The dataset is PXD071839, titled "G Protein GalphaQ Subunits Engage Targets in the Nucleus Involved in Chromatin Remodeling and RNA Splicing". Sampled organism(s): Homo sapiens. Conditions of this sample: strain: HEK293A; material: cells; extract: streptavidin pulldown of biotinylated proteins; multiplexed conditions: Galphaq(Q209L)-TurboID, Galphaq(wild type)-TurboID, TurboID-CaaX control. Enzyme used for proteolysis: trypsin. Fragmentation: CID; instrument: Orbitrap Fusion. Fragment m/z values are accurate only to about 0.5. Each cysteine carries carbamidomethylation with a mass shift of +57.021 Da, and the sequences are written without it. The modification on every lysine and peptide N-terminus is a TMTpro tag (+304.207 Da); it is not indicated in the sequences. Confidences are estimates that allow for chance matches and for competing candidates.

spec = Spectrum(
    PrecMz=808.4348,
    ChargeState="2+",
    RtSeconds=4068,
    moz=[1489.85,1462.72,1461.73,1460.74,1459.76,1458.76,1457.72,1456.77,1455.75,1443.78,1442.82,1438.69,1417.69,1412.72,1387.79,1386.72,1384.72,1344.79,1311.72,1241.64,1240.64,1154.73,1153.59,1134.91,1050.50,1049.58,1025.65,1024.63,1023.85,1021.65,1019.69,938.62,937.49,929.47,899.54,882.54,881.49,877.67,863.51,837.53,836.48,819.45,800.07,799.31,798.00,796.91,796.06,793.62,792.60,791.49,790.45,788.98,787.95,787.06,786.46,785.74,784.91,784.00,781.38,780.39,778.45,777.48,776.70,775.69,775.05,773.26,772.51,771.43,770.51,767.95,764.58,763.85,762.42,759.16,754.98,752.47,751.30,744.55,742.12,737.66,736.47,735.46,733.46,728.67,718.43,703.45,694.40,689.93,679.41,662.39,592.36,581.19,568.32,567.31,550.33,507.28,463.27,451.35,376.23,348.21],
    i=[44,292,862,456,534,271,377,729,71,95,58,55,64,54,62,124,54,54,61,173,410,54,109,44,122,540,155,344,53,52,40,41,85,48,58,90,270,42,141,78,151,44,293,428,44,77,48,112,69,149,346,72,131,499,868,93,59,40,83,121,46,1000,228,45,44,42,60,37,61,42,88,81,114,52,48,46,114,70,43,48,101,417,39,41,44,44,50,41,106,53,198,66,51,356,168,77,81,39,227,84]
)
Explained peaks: y5 (567.31) | y7 +PA (735.46) | y8 +T (836.48) | y9 +T (937.49) | y10 +S (1024.63) | y11 +E (1153.59) | y12 +S (1240.64) | b1 +A (376.23) | b2 +S (463.27) | b3 +E (592.36) | b4 +S (679.41) | b5 +T (780.39) | b6 +T (881.49) | b8 +PA (1049.58) | b11 +PPT (1344.79) | y5-NH3 (550.33) | y7-NH3 (718.43) | y8-NH3 (819.45) | b5-H2O (762.42) | b6-H2O (863.51) | a1 (348.21) | p-H2O(2+) (799.31) | y5 M+1 (568.32) | y7 M+1 (736.47) | y8 M+1 (837.53) | b6 M+1 (882.54) | y9 M+1 (938.62) | y10 M+1 (1025.65) | b8 M+1 (1050.50) | y11 M+1 (1154.73) | y12 M+1 (1241.64)
Top hit: ASESTTPAPPTPR, confident, 99%
Elemental formula: C63[13C]7H115N17[15N]2O24
Calculated monoisotopic mass: 1614.8538 Da
Error: +0.8 ppm
Share of listed intensity explained: 34%
Bond coverage: 8 of 12
Protein match: MICAL-like protein 1 (MICALL1, Q8N3F8)
Residues: 308-320
Taxon: Homo sapiens
Observed mass: 1614.855 Da
Order not shown by the fragments: P7-A8, P9-T11, P12-R13